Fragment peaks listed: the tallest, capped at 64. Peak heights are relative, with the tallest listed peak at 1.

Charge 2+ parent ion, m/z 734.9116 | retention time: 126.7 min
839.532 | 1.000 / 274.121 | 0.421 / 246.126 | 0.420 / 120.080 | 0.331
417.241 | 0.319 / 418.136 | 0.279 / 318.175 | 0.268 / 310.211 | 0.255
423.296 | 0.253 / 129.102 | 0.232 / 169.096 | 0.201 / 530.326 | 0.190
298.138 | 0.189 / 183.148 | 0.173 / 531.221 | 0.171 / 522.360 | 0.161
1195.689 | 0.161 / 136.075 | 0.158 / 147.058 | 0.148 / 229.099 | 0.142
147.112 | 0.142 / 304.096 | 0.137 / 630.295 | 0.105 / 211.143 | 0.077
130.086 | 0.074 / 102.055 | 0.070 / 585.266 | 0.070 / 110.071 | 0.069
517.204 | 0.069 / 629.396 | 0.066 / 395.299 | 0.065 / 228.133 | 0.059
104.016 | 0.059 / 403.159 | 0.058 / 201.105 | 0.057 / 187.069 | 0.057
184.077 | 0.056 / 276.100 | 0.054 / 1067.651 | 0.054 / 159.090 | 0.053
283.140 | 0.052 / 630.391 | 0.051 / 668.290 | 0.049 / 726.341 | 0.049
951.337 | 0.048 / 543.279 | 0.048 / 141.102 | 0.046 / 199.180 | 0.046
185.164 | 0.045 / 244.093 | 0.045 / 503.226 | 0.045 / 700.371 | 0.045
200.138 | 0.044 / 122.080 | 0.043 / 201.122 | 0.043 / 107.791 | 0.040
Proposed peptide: VC[+71.0371]ENIPIVLVGNK
Probability: 75%
Could also be: another sequence or form (prob. 25%)
Precursor neutral mass: 1467.809 Da
Interpreted peaks: 102.06 (Imm-E) | 129.10 (y1-H2O) | 130.09 (y1-NH3) | 147.11 (y1) | 183.15 (IP-CO internal) | 200.14 (NI-CO internal) | 211.14 (IP internal) | 228.13 (NI internal) | 244.09 (EN internal) | 246.13 (a2) | 274.12 (b2) | 276.10 (C[+71.0371]E-CO internal) | 304.10 (C[+71.0371]E internal) | 310.21 (PIV internal) | 318.18 (y3) | 403.16 (b3) | 417.24 (y4) | 418.14 (C[+71.0371]EN internal) | 423.30 (IPIV internal) | 517.20 (b4) | 522.36 (PIVLV internal) | 530.33 (y5) | 531.22 (C[+71.0371]ENI internal) | 629.40 (y6) | 630.30 (b5) | 839.53 (y8) | 1195.69 (y11)

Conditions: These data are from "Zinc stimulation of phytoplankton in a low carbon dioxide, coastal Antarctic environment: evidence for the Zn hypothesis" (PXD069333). Digestion of the proteins employed trypsin. Acquisition instrument: Orbitrap Fusion.